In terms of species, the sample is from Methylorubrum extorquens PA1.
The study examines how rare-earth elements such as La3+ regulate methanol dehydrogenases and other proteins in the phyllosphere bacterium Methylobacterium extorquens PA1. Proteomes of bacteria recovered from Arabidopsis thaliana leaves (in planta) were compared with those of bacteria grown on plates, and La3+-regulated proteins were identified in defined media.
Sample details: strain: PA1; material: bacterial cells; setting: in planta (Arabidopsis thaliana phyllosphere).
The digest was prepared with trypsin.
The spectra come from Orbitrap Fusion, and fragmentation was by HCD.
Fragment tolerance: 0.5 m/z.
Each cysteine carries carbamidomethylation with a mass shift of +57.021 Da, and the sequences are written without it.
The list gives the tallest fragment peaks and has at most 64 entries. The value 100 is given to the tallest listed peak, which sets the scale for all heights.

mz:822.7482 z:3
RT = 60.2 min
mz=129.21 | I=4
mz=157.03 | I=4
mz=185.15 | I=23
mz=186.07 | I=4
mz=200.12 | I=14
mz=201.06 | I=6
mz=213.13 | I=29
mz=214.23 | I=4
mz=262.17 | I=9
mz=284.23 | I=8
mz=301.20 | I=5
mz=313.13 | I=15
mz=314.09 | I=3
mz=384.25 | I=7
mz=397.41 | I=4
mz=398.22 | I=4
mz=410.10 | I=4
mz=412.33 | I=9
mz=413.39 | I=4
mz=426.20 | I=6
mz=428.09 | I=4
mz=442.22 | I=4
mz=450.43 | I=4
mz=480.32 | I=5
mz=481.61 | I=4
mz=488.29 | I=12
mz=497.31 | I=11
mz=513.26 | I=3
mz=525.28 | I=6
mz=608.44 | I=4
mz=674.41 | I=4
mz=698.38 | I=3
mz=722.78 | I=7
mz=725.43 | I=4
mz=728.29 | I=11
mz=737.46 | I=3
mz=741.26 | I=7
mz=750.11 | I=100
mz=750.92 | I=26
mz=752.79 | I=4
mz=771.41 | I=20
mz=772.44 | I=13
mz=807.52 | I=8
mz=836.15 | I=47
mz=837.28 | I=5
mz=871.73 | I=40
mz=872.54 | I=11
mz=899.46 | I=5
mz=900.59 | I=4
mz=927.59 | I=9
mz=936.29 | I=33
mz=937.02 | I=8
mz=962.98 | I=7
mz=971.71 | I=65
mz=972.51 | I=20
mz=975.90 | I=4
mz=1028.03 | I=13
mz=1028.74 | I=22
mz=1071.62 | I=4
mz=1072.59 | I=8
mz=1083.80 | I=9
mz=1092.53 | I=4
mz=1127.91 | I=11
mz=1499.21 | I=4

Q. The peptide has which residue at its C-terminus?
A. Arginine (R)

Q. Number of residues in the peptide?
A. Residue count: 23.

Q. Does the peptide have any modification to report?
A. No modification to report.

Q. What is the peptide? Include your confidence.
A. VLAQLAEAGDPTNDATKPWPESR
Certainty: 99%

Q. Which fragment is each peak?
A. a2 185.15, b2 213.13, y2 262.17, b3 284.23, a4 384.25, b4 412.33, y7(2+) 450.43, y4 488.29, a5 497.31, b5 525.28, y5 674.41, b14(2+) 698.38, b7 725.43, y13(2+) 750.11, y6 771.41, y6 iso1 772.44, y14(2+) 807.52, y15(2+) 836.15, y16(2+) 871.73, y7 899.46, y17(2+) 936.29, y18(2+) 971.71, y19(2+) 1028.03, y9 1071.62, y21(2+) 1127.91

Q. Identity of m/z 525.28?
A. m/z 525.28 is labelled b5, which refers to the first 5 residues (VLAQL), charge 1+.